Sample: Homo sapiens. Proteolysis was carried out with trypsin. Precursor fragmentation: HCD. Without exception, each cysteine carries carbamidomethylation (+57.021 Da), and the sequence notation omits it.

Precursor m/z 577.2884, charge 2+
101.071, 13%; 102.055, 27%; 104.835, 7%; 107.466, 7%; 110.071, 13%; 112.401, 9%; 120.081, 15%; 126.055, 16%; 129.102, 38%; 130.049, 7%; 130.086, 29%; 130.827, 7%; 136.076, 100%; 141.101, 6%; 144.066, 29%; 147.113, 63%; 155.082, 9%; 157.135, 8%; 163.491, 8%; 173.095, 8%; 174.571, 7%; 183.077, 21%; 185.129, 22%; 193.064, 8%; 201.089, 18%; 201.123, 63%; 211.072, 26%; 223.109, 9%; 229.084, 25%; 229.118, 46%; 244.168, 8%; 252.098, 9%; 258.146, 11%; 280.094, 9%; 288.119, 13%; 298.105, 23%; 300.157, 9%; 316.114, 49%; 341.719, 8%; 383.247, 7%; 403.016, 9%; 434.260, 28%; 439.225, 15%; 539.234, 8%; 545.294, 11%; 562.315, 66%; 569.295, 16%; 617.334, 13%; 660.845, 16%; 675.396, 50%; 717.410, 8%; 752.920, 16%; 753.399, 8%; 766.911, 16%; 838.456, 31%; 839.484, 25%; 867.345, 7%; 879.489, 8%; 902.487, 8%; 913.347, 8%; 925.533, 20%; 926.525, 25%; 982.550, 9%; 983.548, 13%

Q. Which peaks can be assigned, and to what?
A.
y1: 147.113
y3: 434.260
y4: 562.315
y5: 675.396
y6: 838.456
b2: 229.084
b3: 316.114
y1-H2O: 129.102
y1-NH3: 130.086
y4-NH3: 545.294
b2-H2O: 211.072
b3-H2O: 298.105
a1: 144.066
a2: 201.089
a3: 288.119
Imm-Q: 101.071
Imm-E: 102.055
Imm-Y: 136.076

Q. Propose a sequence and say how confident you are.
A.
* (ac)-EGSYIQRMK - almost certain

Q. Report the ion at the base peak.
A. Identity of m/z 136.076: Imm-Y - the immonium ion of tyrosine.

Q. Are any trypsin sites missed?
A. The sequence shows 1: after R7.

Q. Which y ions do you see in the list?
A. y1, y3, y4, y5 and y6.

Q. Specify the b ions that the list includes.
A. b2 and b3.